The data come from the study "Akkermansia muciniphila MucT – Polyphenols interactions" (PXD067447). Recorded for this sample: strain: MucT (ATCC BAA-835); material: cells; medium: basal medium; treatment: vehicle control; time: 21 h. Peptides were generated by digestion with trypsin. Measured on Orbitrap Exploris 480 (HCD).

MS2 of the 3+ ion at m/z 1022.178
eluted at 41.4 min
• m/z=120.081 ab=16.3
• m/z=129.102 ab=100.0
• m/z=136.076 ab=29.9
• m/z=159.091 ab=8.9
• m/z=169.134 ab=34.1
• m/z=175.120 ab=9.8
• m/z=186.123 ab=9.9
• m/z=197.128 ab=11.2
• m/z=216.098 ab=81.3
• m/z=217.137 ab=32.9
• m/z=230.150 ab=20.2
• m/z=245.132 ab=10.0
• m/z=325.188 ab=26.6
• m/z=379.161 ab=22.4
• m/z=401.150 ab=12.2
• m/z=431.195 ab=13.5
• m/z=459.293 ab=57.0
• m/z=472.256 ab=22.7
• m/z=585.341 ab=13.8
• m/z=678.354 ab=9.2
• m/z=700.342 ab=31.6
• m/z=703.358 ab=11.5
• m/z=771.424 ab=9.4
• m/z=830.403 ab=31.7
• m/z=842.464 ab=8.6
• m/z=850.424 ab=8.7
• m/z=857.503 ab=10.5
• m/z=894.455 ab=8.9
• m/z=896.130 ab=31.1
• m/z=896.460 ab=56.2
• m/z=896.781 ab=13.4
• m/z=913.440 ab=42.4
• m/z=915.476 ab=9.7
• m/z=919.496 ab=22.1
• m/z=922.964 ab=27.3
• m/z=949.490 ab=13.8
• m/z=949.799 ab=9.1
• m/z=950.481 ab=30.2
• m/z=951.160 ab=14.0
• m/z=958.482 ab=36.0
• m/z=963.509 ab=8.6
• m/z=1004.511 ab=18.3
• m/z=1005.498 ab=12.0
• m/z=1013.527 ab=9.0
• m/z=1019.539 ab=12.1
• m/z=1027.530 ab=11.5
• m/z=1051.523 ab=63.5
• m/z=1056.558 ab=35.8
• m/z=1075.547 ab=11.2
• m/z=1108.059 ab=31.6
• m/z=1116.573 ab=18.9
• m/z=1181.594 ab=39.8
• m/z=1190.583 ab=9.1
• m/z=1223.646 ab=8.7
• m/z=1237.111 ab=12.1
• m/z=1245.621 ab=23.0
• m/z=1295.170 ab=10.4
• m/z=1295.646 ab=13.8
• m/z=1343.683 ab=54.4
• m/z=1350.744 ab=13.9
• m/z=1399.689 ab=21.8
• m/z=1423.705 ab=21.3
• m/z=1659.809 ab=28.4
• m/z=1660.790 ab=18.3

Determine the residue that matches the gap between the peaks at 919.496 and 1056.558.
The residue mass of histidine (H) is 137.059, which matches the gap of 137.062.

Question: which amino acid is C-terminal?
R = arginine.

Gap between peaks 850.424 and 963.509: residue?
Between the peaks lies a gap of 113.085, matching leucine or isoleucine (L/I), for which the residue mass is 113.084.

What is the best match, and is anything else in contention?
TNYPVQFIWAGKPYPMDHGAIEIFNR
Estimated probability: 99%

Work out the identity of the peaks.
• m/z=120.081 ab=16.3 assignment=imm F
• m/z=129.102 ab=100.0 assignment=unassigned
• m/z=136.076 ab=29.9 assignment=imm Y
• m/z=159.091 ab=8.9 assignment=imm W
• m/z=169.134 ab=34.1 assignment=int PV-CO
• m/z=175.120 ab=9.8 assignment=y1
• m/z=186.123 ab=9.9 assignment=int GK
• m/z=197.128 ab=11.2 assignment=int PV
• m/z=216.098 ab=81.3 assignment=b2
• m/z=217.137 ab=32.9 assignment=unassigned
• m/z=230.150 ab=20.2 assignment=unassigned
• m/z=245.132 ab=10.0 assignment=unassigned
• m/z=325.188 ab=26.6 assignment=int PVQ
• m/z=379.161 ab=22.4 assignment=b3
• m/z=401.150 ab=12.2 assignment=unassigned
• m/z=431.195 ab=13.5 assignment=unassigned
• m/z=459.293 ab=57.0 assignment=unassigned
• m/z=472.256 ab=22.7 assignment=int PVQF
• m/z=585.341 ab=13.8 assignment=int PVQFI
• m/z=678.354 ab=9.2 assignment=y5
• m/z=700.342 ab=31.6 assignment=y12 2+
• m/z=703.358 ab=11.5 assignment=b12 2+
• m/z=771.424 ab=9.4 assignment=int PVQFIW
• m/z=830.403 ab=31.7 assignment=y14 2+
• m/z=842.464 ab=8.6 assignment=unassigned
• m/z=850.424 ab=8.7 assignment=b7
• m/z=857.503 ab=10.5 assignment=unassigned
• m/z=894.455 ab=8.9 assignment=y15 2+
• m/z=896.130 ab=31.1 assignment=y23 3+
• m/z=896.460 ab=56.2 assignment=y23 3+ isotope
• m/z=896.781 ab=13.4 assignment=unassigned
• m/z=913.440 ab=42.4 assignment=unassigned
• m/z=915.476 ab=9.7 assignment=unassigned
• m/z=919.496 ab=22.1 assignment=y8
• m/z=922.964 ab=27.3 assignment=y16 2+
• m/z=949.490 ab=13.8 assignment=y17-H2O 2+
• m/z=949.799 ab=9.1 assignment=unassigned
• m/z=950.481 ab=30.2 assignment=y24 3+
• m/z=951.160 ab=14.0 assignment=unassigned
• m/z=958.482 ab=36.0 assignment=y17 2+
• m/z=963.509 ab=8.6 assignment=b8
• m/z=1004.511 ab=18.3 assignment=unassigned
• m/z=1005.498 ab=12.0 assignment=unassigned
• m/z=1013.527 ab=9.0 assignment=unassigned
• m/z=1019.539 ab=12.1 assignment=unassigned
• m/z=1027.530 ab=11.5 assignment=unassigned
• m/z=1051.523 ab=63.5 assignment=y18 2+
• m/z=1056.558 ab=35.8 assignment=y9
• m/z=1075.547 ab=11.2 assignment=unassigned
• m/z=1108.059 ab=31.6 assignment=y19 2+
• m/z=1116.573 ab=18.9 assignment=unassigned
• m/z=1181.594 ab=39.8 assignment=y20 2+
• m/z=1190.583 ab=9.1 assignment=unassigned
• m/z=1223.646 ab=8.7 assignment=unassigned
• m/z=1237.111 ab=12.1 assignment=y21-NH3 2+
• m/z=1245.621 ab=23.0 assignment=y21 2+
• m/z=1295.170 ab=10.4 assignment=y22 2+
• m/z=1295.646 ab=13.8 assignment=unassigned
• m/z=1343.683 ab=54.4 assignment=y23 2+
• m/z=1350.744 ab=13.9 assignment=unassigned
• m/z=1399.689 ab=21.8 assignment=y12
• m/z=1423.705 ab=21.3 assignment=unassigned
• m/z=1659.809 ab=28.4 assignment=y14
• m/z=1660.790 ab=18.3 assignment=unassigned